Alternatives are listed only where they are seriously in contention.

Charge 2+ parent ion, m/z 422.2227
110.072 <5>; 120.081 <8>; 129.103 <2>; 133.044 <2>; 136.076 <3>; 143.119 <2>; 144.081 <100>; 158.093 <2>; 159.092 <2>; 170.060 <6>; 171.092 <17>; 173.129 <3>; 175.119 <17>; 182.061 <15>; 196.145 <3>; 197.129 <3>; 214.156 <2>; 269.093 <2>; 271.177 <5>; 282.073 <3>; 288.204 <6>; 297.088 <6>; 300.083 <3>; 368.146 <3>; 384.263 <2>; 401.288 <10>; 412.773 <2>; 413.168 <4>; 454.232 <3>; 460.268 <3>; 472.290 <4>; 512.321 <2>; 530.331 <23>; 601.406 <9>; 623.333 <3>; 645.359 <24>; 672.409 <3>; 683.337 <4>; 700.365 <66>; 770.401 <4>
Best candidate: [Gln->pyro-Glu]-QMAELLR (99%)
Modifications: cyclisation to pyroglutamate on the N-terminus | Elemental formula: C36H62N10O11S | Precursor error: -1.4 ppm | Bonds covered: 4 of 6 | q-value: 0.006 | Measured neutral mass: 842.431 Da
Fragment annotation:
110.072 <5> unknown; 120.081 <8> unknown; 129.103 <2> unknown; 133.044 <2> unknown; 136.076 <3> unknown; 143.119 <2> unknown; 144.081 <100> unknown; 158.093 <2> y1-NH3+; 159.092 <2> unknown; 170.060 <6> unknown; 171.092 <17> unknown; 173.129 <3> unknown; 175.119 <17> y1+; 182.061 <15> unknown; 196.145 <3> unknown; 197.129 <3> unknown; 214.156 <2> unknown; 269.093 <2> unknown; 271.177 <5> y2-NH3+; 282.073 <3> unknown; 288.204 <6> y2+; 297.088 <6> b3-NH3+; 300.083 <3> unknown; 368.146 <3> unknown; 384.263 <2> y3-NH3+; 401.288 <10> y3+; 412.773 <2> unknown; 413.168 <4> unknown; 454.232 <3> unknown; 460.268 <3> unknown; 472.290 <4> unknown; 512.321 <2> y4-H2O+; 530.331 <23> y4+; 601.406 <9> unknown; 623.333 <3> unknown; 645.359 <24> unknown; 672.409 <3> unknown; 683.337 <4> unknown; 700.365 <66> unknown; 770.401 <4> unknown

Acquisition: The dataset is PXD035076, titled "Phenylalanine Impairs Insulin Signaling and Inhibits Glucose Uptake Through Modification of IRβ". The sample was prepared from Homo sapiens. Recorded for this sample: strain: HepG2; material: cells; genotype: ectopic expression of FLAG-tagged insulin receptor; extract: anti-FLAG immunoprecipitation of insulin receptor, on-bead trypsin digest. Enzyme used for proteolysis: trypsin. Spectra from Orbitrap Fusion Lumos, fragmentation method HCD.